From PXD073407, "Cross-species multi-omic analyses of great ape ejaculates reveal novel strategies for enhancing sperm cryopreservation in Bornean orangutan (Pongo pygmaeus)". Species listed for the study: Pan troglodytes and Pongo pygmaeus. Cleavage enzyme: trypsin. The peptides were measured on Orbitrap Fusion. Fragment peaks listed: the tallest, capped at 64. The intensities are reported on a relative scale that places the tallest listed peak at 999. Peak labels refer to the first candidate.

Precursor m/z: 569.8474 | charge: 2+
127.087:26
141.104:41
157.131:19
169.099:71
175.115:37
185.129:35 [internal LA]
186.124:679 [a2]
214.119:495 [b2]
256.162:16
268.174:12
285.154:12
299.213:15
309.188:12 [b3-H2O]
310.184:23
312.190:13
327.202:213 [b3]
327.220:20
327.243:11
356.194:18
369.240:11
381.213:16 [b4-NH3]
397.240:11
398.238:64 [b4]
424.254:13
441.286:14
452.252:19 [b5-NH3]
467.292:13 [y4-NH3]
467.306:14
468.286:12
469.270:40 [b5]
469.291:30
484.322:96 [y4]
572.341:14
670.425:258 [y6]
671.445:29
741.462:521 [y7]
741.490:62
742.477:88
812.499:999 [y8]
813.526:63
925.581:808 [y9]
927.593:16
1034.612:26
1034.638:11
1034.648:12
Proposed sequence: NVLAAVSPLVR - 0.99
Mods: none | Bonds covered: 5 of 10 | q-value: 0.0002 | Precursor neutral mass: 1137.680 Da | Residues whose order the peaks leave open: N1-V2, V6-S7, P8-R11